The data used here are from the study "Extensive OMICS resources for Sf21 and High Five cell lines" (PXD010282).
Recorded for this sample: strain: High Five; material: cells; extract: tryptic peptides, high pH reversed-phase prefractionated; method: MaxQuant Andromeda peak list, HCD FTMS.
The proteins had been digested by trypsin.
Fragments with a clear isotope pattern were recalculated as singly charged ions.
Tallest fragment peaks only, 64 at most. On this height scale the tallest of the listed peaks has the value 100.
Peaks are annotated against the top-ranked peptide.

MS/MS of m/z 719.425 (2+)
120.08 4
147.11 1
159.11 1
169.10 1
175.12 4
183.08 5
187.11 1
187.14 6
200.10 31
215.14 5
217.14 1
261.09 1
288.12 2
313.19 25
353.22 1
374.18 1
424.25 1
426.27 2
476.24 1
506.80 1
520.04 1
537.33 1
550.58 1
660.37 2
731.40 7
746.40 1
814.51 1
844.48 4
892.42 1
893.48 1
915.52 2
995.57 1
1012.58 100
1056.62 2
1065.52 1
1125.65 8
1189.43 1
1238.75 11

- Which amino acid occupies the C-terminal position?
  Arginine (R).

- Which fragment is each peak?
  175.12 is y_1 +R; 476.24 is y_4 +SVD; 660.37 is y_6 +AL; 731.40 is y_7 +A; 844.48 is y_8 +L; 915.52 is y_9 +A; 1012.58 is y_10 +P; 506.80 is y_10^2; 1125.65 is y_11 +L; 1238.75 is y_12 +L; 200.10 is b_2 +AQ; 313.19 is b_3 +L; 426.27 is b_4 +L; 183.08 is b_2-NH3; 159.11 is internal SV-CO; 169.10 is internal PA; 187.11 is internal SV; 353.22 is internal PALA

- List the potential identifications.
  AQLLPALAALSVDR
How sure: very high, 99%

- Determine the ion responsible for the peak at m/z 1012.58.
  The ion y_10 accounts for m/z 1012.58: the last 10 residues (PALAALSVDR), charge 1+.

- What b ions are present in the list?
  b2, b3 and b4.

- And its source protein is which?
  Mediator of RNA polymerase II transcription subunit 13 (LOC113508655, A0A7E5X4W7, Trichoplusia ni), residues 1225 to 1238.